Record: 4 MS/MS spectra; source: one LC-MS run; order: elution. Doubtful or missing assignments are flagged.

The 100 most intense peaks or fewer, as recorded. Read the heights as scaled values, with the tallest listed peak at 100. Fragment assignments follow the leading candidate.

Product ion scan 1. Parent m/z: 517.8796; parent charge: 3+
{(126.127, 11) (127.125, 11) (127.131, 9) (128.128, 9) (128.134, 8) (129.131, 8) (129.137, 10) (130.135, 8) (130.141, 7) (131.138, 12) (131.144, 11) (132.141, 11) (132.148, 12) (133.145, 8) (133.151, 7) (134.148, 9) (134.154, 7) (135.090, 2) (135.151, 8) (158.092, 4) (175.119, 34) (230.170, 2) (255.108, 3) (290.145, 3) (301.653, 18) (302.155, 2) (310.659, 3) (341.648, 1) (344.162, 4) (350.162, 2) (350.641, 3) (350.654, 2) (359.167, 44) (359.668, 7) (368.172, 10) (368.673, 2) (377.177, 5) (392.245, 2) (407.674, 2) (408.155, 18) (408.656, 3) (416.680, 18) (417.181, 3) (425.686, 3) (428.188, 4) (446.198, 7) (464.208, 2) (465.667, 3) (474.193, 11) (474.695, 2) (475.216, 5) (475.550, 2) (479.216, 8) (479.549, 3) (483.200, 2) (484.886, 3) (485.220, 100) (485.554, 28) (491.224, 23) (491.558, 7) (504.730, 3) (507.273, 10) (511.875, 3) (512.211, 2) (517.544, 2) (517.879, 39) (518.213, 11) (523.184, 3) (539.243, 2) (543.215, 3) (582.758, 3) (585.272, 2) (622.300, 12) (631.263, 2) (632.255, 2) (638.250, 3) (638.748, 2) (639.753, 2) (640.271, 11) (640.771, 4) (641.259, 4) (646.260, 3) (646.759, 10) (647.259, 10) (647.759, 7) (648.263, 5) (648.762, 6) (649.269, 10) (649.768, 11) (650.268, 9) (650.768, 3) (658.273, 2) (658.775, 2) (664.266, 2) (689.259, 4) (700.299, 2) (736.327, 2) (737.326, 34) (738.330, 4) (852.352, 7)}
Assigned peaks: 175.119 = y1 +R, 290.145 = y2 +D, 377.177 = y3 +S, 350.641 = y5^2 +RS[Phospho], 408.155 = y6^2 +D, 465.667 = y7^2 +D, 523.184 = y8^2 +D, 392.245 = b1 +[TMTpro]-S, 507.273 = b2 +D, 622.300 = b3 +D, 737.326 = b4 +D, 852.352 = b5 +D, 504.730 = b6^2 +R, 689.259 = b9^2 +S[Phospho]SD, 158.092 = y1-NH3, 359.167 = y3-H2O, 446.198 = y4-H3PO4, 301.653 = y5-H3PO4^2, 416.680 = y7-H3PO4^2, 474.193 = y8-H3PO4^2, 539.243 = b7-H3PO4^2, 582.758 = b8-H3PO4^2, 640.271 = b9-H3PO4^2, 485.220 = precursor-H3PO4^3, 511.875 = precursor-H2O^3, 517.879 = precursor^3, 126.127 = reporter ion, 127.125 = reporter ion, 127.131 = reporter ion, 128.128 = reporter ion, 128.134 = reporter ion, 129.131 = reporter ion, 129.137 = reporter ion, 130.135 = reporter ion, 130.141 = reporter ion, 131.138 = reporter ion, 131.144 = reporter ion, 132.141 = reporter ion, 132.148 = reporter ion, 133.145 = reporter ion, 133.151 = reporter ion, 134.148 = reporter ion, 134.154 = reporter ion, 135.151 = reporter ion, 302.155 = y5-H3PO4^2 isotope, 408.656 = y6^2 isotope, 417.181 = y7-H3PO4^2 isotope, 474.695 = y8-H3PO4^2 isotope, 485.554 = precursor-H3PO4^3 isotope, 512.211 = precursor-H2O^3 isotope, 518.213 = precursor^3 isotope, 640.771 = b9-H3PO4^2 isotope, 738.330 = b4 isotope
Possible identities:
  [TMTpro]-SDDDDRS[Phospho]SDR, probability 99%
Bond coverage: 9 of 9
Organism: Homo sapiens
Neutral mass: 1550.617 Da
Residues whose order the peaks leave open: none

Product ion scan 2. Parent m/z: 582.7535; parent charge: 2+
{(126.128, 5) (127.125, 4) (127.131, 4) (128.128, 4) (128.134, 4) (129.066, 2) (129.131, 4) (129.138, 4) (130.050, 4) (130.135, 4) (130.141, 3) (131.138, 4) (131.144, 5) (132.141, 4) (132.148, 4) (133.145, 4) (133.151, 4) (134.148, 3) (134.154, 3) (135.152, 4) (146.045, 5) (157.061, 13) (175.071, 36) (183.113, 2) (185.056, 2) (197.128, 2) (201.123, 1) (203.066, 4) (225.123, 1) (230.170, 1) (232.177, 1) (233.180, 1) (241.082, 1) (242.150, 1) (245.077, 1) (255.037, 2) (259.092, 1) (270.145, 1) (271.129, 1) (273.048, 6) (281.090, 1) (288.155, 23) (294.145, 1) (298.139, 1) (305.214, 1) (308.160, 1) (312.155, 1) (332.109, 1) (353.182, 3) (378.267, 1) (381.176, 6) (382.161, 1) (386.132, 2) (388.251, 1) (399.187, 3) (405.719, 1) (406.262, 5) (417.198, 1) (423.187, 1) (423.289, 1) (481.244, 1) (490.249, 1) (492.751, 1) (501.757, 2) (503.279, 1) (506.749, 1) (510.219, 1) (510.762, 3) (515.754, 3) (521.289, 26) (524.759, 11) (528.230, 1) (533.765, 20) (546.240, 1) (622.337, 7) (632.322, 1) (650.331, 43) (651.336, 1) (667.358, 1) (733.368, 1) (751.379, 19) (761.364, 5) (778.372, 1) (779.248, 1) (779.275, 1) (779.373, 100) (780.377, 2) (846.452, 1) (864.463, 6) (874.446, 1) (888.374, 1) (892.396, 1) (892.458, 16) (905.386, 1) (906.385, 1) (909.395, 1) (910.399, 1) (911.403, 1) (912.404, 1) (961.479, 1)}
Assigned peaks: 273.048 = y2 +SS[Phospho], 386.132 = y3 +I, 406.262 = b1 +[TMTpro]-T, 521.289 = b2 +D, 650.331 = b3 +E, 779.373 = b4 +E, 892.458 = b5 +I, 175.071 = y2-H3PO4, 255.037 = y2-H2O, 288.155 = y3-H3PO4, 417.198 = y4-H3PO4, 546.240 = y5-H3PO4, 503.279 = b2-H2O, 632.322 = b3-H2O, 761.364 = b4-H2O, 874.446 = b5-H2O, 961.479 = b6-H2O, 378.267 = a1, 622.337 = a3, 751.379 = a4, 864.463 = a5, 533.765 = precursor-H3PO4^2, 183.113 = internal IS-H2O, 201.123 = internal IS, 241.082 = internal EE-H2O, 245.077 = internal DE, 259.092 = internal EE, 305.214 = whole tag, 126.128 = reporter ion, 127.125 = reporter ion, 127.131 = reporter ion, 128.128 = reporter ion, 128.134 = reporter ion, 129.131 = reporter ion, 129.138 = reporter ion, 130.135 = reporter ion, 130.141 = reporter ion, 131.138 = reporter ion, 131.144 = reporter ion, 132.141 = reporter ion, 132.148 = reporter ion, 133.145 = reporter ion, 133.151 = reporter ion, 134.148 = reporter ion, 134.154 = reporter ion, 135.152 = reporter ion, 651.336 = b3 isotope, 780.377 = b4 isotope
Possible identities:
  [TMTpro]-TDEEISS[Phospho], probability 70%
  [TMTpro]-TDEEIS[Phospho]S, probability 25%
The site of the modification is ambiguous.
Organism: Homo sapiens
Neutral mass: 1163.492 Da

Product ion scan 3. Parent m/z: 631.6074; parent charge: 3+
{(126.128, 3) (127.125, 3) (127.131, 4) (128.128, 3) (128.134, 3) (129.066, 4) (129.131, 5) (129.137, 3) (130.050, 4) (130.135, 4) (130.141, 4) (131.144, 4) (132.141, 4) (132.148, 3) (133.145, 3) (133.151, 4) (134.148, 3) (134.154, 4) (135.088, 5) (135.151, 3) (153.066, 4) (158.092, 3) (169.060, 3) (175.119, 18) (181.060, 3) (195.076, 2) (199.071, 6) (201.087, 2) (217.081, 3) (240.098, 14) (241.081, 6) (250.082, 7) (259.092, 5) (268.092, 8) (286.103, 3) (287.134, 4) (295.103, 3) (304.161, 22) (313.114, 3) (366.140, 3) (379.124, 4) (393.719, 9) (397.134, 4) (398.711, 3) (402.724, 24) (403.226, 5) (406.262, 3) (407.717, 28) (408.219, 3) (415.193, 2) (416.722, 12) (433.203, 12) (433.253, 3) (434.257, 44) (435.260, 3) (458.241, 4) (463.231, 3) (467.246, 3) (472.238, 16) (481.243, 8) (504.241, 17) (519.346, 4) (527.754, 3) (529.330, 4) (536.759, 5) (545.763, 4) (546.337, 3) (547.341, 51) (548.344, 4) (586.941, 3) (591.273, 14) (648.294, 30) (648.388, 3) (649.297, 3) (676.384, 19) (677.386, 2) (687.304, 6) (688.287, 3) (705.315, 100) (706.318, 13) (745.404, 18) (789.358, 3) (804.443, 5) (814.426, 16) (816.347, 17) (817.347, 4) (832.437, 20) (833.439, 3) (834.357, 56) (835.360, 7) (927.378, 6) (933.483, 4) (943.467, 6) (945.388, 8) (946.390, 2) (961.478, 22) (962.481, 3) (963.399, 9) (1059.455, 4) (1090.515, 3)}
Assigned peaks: 175.119 = y1 +R, 304.161 = y2 +E, 433.203 = y3 +E, 504.241 = y4 +A, 591.273 = y5 +S, 648.294 = y6 +G, 705.315 = y7 +G, 834.357 = y8 +E, 963.399 = y9 +E, 434.257 = b1 +[TMTpro]-E, 547.341 = b2 +L, 676.384 = b3 +E, 1059.455 = b6 +S[Phospho]SE, 158.092 = y1-NH3, 287.134 = y2-NH3, 415.193 = y3-H2O, 687.304 = y7-H2O, 688.287 = y7-NH3, 816.347 = y8-H2O, 945.388 = y9-H2O, 529.330 = b2-H2O, 745.404 = b4-H3PO4, 832.437 = b5-H3PO4, 961.478 = b6-H3PO4, 1090.515 = b7-H3PO4, 406.262 = a1, 519.346 = a2, 648.388 = a3, 199.071 = internal SE-H2O, 201.087 = internal AE, 217.081 = internal SE, 241.081 = internal EE-H2O, 259.092 = internal EE, 126.128 = reporter ion, 127.125 = reporter ion, 127.131 = reporter ion, 128.128 = reporter ion, 128.134 = reporter ion, 129.131 = reporter ion, 129.137 = reporter ion, 130.135 = reporter ion, 130.141 = reporter ion, 131.144 = reporter ion, 132.141 = reporter ion, 132.148 = reporter ion, 133.145 = reporter ion, 133.151 = reporter ion, 134.148 = reporter ion, 134.154 = reporter ion, 135.151 = reporter ion, 435.260 = b1 isotope, 548.344 = b2 isotope, 649.297 = y6 isotope, 677.386 = b3 isotope, 706.318 = y7 isotope, 817.347 = y8-H2O isotope, 833.439 = b5-H3PO4 isotope, 835.360 = y8 isotope, 946.390 = y9-H2O isotope, 962.481 = b6-H3PO4 isotope
Possible identities:
  [TMTpro]-ELES[Phospho]SEEGGSAEER, probability 95%
  [TMTpro]-ELESS[Phospho]EEGGSAEER, probability 5%
The site of the modification is ambiguous.
Bond coverage: 12 of 13
Organism: Homo sapiens
Neutral mass: 1891.800 Da
Residues whose order the peaks leave open: S4-S5

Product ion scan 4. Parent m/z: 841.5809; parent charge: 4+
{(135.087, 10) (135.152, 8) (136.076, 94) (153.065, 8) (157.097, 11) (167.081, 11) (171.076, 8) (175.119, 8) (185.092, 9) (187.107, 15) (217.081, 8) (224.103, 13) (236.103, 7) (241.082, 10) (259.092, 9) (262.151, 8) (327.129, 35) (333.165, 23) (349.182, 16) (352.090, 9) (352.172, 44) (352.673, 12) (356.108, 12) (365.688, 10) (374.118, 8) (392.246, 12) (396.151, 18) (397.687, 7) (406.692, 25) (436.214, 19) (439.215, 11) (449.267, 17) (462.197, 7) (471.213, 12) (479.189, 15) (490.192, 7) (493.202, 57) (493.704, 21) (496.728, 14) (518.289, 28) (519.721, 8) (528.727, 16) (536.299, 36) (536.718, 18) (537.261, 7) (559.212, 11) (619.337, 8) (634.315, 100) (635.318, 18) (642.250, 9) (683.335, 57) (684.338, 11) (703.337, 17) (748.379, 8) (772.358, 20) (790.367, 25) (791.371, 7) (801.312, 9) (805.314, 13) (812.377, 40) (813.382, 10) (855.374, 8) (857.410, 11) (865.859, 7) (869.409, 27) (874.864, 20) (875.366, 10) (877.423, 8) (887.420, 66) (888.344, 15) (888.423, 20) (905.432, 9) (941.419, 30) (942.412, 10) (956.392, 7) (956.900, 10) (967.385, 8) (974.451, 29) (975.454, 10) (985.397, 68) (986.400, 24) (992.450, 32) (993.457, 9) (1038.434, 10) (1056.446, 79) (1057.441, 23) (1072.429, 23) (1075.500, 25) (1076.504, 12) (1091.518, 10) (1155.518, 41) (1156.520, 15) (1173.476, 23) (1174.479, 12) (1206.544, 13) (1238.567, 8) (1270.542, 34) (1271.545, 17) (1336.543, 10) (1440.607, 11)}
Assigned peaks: 175.119 = y1 +R, 262.151 = y2 +S, 349.182 = y3 +S, 436.214 = y4 +S, 537.261 = y5 +T, 634.315 = y6 +P, 801.312 = y7 +S[Phospho], 888.344 = y8 +S, 985.397 = y9 +P, 493.202 = y9^2, 1072.429 = y10 +S, 536.718 = y10^2, 1173.476 = y11 +T, 1336.543 = y12 +Y, 392.246 = b1 +[TMTpro]-S, 449.267 = b2 +G, 536.299 = b3 +S, 683.335 = b4 +M[Oxidation], 812.377 = b5 +E, 941.419 = b6 +E, 1056.446 = b7 +D, 1155.518 = b8 +V, 1270.542 = b9 +D, 703.337 = y7-H3PO4, 352.172 = y7-H3PO4^2, 790.367 = y8-H3PO4, 887.420 = y9-H3PO4, 967.385 = y9-H2O, 974.451 = y10-H3PO4, 1075.500 = y11-H3PO4, 1238.567 = y12-H3PO4, 518.289 = b3-H2O, 619.337 = b4-CH4SO, 748.379 = b5-CH4SO, 877.423 = b6-CH4SO, 992.450 = b7-CH4SO, 1038.434 = b7-H2O, 1091.518 = b8-CH4SO, 1206.544 = b9-CH4SO, 1440.607 = b11-H3PO4, 157.097 = internal SP-CO, 167.081 = internal SP-H2O, 185.092 = internal SP, 217.081 = internal DT, 241.082 = internal EE-H2O, 259.092 = internal EE, 327.129 = internal PGGD, 352.090 = internal PSS[Phospho], 356.108 = internal EED-H2O, 374.118 = internal EED, 490.192 = internal PGGDY, 136.076 = Imm-Y, 135.152 = reporter ion, 352.673 = y7-H3PO4^2 isotope, 493.704 = y9^2 isotope, 635.318 = y6 isotope, 684.338 = b4 isotope, 791.371 = y8-H3PO4 isotope, 813.382 = b5 isotope, 888.423 = y9-H3PO4 isotope, 975.454 = y10-H3PO4 isotope, 986.400 = y9 isotope, 993.457 = b7-CH4SO isotope, 1057.441 = b7 isotope, 1076.504 = y11-H3PO4 isotope, 1156.520 = b8 isotope, 1174.479 = y11 isotope, 1271.545 = b9 isotope
Possible identities:
  [TMTpro]-SGSM[Oxidation]EEDVDTS[Phospho]PGGDYYTSPSS[Phospho]PTSSSR, probability 95%
Bond coverage: 21 of 27
Organism: Homo sapiens
Neutral mass: 3362.294 Da
Residues whose order the peaks leave open: T10-Y16

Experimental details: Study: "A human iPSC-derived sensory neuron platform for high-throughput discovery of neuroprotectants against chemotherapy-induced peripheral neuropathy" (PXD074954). The sample is from Homo sapiens. Sample conditions: run type: fraction series; extract: Fe-NTA phosphopeptide enrichment; fraction: 5. Proteins were proteolysed with trypsin. MS2 spectra: HCD, acquired on Orbitrap Ascend.